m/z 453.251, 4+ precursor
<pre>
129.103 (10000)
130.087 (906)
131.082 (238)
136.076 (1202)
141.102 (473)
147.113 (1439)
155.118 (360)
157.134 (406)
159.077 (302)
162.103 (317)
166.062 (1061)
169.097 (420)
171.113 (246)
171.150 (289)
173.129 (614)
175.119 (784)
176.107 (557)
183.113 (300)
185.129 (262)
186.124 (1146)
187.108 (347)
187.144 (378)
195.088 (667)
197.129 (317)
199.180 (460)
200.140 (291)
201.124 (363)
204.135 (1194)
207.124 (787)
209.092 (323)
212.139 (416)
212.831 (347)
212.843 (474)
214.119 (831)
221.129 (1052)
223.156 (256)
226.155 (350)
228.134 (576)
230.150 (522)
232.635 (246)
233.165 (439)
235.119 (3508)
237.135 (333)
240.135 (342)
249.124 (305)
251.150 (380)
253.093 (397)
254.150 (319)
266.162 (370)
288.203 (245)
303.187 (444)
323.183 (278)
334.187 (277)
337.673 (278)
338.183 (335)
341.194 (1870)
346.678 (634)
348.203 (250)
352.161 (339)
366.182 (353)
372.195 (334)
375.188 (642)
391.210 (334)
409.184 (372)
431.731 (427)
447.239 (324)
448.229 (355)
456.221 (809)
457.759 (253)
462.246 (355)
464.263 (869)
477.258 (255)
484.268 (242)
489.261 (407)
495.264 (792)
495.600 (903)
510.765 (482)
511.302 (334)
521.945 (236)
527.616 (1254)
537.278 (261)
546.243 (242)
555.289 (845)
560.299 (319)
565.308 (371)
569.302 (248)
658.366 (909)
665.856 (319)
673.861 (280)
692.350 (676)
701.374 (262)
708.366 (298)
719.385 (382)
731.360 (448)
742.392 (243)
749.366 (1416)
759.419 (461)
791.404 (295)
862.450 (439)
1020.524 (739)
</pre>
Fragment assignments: 147.113 -> y1 +K, 204.135 -> y2 +G, 341.194 -> y3 +H, 456.221 -> y4 +D, 555.289 -> y5 +V, 692.350 -> y6 +H, 346.678 -> y6 2+, 749.366 -> y7 +G, 375.188 -> y7 2+, 862.450 -> y8 +I, 431.731 -> y8 2+, 1020.524 -> y10 +GT, 510.765 -> y10 2+, 560.299 -> y11 2+ +V, 673.861 -> y13 2+ +IN, 742.392 -> y14 2+ +H, 495.264 -> y14 3+, 527.616 -> y15 3+ +P, 230.150 -> b2 +TK, 464.263 -> b4 +PH, 232.635 -> b4 2+, 129.103 -> y1-H2O, 130.087 -> y1-NH3, 186.124 -> y2-H2O, 187.108 -> y2-NH3, 323.183 -> y3-H2O, 537.278 -> y5-H2O, 337.673 -> y6-H2O 2+, 731.360 -> y7-H2O, 366.182 -> y7-H2O 2+, 212.139 -> b2-H2O, 447.239 -> b4-NH3, 348.203 -> PHI internal, 352.161 -> HVD internal, 409.184 -> GHVD internal, 462.246 -> PHIN internal, 495.600 -> y14 3+ isotope
Ranking: {"TKPHINVGTIGHVDHGK": "99%"}
PTMs: none
Formula: C79H128N26O23
Calculated mass: 1808.9646 Da
Share of listed intensity explained: 53%
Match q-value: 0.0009
Measured neutral mass: 1808.975 Da

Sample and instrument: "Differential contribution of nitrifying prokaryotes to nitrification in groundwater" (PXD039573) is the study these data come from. The sample: material: groundwater filter biomass (0.2 µm); setting: karstic carbonate rock aquifer groundwater; extract: phenol-chloroform protein extract, in-gel tryptic digest. Enzyme used for proteolysis: trypsin. The fragmentation method was HCD, and the measurements were made on Q Exactive HF.